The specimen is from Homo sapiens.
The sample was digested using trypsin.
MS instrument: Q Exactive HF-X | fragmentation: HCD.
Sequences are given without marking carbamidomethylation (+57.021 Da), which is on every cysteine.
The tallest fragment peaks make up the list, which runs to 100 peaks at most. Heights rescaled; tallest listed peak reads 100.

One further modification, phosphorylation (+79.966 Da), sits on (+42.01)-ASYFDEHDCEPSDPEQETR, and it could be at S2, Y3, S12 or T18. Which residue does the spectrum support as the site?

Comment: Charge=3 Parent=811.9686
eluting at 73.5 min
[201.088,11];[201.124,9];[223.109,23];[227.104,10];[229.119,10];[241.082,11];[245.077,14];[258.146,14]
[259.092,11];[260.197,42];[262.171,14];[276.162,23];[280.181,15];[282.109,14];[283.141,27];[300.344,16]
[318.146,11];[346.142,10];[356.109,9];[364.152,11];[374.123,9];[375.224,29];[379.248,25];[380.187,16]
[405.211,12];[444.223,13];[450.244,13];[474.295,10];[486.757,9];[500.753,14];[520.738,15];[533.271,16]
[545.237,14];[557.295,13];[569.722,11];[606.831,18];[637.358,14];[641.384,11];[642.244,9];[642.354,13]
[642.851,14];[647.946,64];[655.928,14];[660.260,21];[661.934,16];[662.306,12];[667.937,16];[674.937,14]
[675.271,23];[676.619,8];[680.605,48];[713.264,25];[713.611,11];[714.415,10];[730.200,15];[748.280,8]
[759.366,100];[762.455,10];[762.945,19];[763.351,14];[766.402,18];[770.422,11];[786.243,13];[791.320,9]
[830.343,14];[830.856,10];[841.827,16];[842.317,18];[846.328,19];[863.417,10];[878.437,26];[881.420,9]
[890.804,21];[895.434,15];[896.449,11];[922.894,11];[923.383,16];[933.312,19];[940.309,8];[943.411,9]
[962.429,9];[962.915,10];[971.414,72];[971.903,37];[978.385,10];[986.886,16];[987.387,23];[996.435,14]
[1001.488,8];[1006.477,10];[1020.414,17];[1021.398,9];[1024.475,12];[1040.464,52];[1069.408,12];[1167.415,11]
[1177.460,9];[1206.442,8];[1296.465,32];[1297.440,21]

Ion evidence (y6²⁺ at 380.187, y4 at 533.271 and y6 at 759.366) fits S12, not T18. Modification at S12 explains b3 at 364.152, y9²⁺ at 569.722 and b9 at 1167.415; modification at Y3 does not. Ion evidence (b2 at 201.088, b3 at 364.152 and y9²⁺ at 569.722) fits S12, not S2. It is on S12, making the peptide (+42.01)-ASYFDEHDCEPS(+79.97)DPEQETR.

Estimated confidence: very strong
Fragment annotation: [(405.211, "y3"), (533.271, "y4"), (759.366, "y6"), (380.187, "y6²⁺"), (569.722, "y9²⁺"), (201.088, "b2"), (364.152, "b3"), (1167.415, "b9"), (943.411, "y8-H3PO4"), (1040.464, "y9-H3PO4"), (520.738, "y9-H3PO4²⁺"), (791.320, "y13-H3PO4²⁺"), (986.886, "y16-H3PO4²⁺"), (346.142, "b3-H2O"), (987.387, "y16-H3PO4²⁺ isotope")]